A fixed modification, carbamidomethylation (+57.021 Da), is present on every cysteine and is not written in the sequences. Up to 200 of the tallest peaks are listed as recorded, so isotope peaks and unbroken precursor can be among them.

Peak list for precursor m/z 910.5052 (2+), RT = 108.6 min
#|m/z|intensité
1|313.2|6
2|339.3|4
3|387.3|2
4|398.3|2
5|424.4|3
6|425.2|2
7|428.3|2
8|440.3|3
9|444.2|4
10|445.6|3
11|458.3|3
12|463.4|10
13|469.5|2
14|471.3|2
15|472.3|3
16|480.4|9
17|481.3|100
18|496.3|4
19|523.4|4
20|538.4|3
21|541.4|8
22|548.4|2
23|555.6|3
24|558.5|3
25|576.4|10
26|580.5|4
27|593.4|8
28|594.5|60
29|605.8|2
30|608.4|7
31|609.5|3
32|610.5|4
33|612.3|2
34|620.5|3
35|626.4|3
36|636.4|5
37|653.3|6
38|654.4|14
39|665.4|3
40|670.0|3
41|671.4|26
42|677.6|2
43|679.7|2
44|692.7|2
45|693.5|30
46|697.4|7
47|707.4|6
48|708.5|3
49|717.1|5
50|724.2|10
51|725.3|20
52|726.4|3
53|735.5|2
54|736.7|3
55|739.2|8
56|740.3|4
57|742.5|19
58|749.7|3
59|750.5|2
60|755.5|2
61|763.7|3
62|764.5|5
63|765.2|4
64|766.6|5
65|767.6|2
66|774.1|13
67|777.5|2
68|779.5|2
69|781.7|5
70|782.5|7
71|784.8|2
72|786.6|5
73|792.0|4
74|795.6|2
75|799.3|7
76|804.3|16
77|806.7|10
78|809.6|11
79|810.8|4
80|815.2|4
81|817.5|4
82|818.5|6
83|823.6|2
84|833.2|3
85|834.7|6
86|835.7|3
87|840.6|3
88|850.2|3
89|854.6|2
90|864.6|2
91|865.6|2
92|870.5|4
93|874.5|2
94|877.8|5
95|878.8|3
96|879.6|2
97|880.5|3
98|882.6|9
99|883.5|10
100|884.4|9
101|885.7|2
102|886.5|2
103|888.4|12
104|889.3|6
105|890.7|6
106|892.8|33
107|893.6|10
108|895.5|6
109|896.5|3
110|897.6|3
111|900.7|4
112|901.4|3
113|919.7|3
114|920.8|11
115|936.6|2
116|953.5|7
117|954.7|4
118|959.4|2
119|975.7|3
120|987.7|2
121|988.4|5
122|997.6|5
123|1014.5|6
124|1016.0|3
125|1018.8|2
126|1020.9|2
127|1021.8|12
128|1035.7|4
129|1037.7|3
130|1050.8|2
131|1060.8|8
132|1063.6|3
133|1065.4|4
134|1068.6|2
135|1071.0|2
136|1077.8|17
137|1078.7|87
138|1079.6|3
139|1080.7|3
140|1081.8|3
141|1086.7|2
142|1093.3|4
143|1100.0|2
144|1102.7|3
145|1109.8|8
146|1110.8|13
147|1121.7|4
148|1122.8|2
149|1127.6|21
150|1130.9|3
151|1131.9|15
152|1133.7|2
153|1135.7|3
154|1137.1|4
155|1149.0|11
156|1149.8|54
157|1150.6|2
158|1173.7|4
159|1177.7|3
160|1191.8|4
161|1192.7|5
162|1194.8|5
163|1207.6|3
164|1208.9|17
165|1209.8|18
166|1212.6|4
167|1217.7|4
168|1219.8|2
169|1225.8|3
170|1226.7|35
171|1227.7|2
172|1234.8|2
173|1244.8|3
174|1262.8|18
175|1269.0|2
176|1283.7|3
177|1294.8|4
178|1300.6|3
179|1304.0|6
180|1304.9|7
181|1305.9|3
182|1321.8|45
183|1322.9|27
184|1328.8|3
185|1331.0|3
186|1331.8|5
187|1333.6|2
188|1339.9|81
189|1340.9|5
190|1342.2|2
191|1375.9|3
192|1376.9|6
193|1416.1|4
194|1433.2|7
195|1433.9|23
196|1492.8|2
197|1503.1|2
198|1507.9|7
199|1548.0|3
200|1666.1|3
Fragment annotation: 313.2 y3 +GTK[Label:13C(6)15N(2)]; 481.3 y5 +PA; 594.5 y6 +L; 693.5 y7 +V; 806.7 y8 +I; 920.8 y9 +N; 1021.8 y10 +T; 1078.7 y11 +G; 1149.8 y12 +A; 1262.8 y13 +L; 1376.9 y14 +N; 1433.9 y15 +G; 774.1 y16^2 +I; 809.6 y17^2 +A; 387.3 b4; 444.2 b5 +G; 671.4 b7 +NL; 742.5 b8 +A; 1014.5 b11 +GTN; 1127.6 b12 +I; 1226.7 b13 +V; 1339.9 b14 +L; 1507.9 b16 +PA; 463.4 y5-18; 576.4 y6-18; 1244.8 y13-18; 541.4 b6-17; 653.3 b7-18; 654.4 b7-17; 725.3 b8-17; 782.5 b9-17; 883.5 b10-17; 1321.8 b14-18; 726.4 b8-17 13C; 1079.6 y11 13C; 1150.6 y12 13C; 1227.7 b13 13C; 1322.9 b14-18 13C; 1340.9 b14 13C
Sequences that fit:
* DSAIGNLAGTNIVLPAGTK[Label:13C(6)15N(2)], weak
* DSAIGNIAGTNIVLPAGTK[Label:13C(6)15N(2)], weak

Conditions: Source species: Staphylococcus aureus subsp. aureus str. Newman. Proteolysis was carried out with trypsin. Fragmentation: CID. MS2 resolution: low (0.5 m/z tolerance).